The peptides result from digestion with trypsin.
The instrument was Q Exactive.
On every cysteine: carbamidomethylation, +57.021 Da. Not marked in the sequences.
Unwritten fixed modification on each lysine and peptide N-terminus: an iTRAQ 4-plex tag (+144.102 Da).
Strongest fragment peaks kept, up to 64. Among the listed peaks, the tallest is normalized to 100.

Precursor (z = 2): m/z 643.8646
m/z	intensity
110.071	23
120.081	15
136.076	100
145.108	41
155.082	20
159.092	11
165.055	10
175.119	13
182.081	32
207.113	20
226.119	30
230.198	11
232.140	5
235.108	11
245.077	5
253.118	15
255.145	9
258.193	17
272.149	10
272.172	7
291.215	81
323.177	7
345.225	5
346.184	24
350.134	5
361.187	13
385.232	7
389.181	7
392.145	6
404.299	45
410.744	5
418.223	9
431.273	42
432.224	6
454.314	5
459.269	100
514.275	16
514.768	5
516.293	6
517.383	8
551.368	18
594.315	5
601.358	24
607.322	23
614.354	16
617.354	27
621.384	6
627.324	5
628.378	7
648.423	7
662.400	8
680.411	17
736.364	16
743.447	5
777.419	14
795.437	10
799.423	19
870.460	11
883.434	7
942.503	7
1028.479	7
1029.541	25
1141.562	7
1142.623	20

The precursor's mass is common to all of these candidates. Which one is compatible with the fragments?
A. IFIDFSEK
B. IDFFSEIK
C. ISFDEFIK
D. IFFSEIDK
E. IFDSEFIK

(C)
The number of matched b and y ions is 3 for A, 5 for B, 12 for C, 3 for D and 9 for E.

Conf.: 99%
Annotated peaks:
| m/z | ion |
|---|---|
| 291.215 | y1 |
| 404.299 | y2 |
| 145.108 | whole tag |
| 1029.541 | y7 |
| 607.322 | b4 |
| 551.368 | y3 |
| 258.193 | b1 |
| 680.411 | y4 |
| 736.364 | b5 |
| 120.081 | Imm-F |
| 230.198 | a1 |
| 795.437 | y5 |
| 662.400 | y4-H2O |
| 883.434 | b6 |
| 942.503 | y6 |
| 392.145 | internal FDE |
| 345.225 | b2 |
| 350.134 | internal SFD |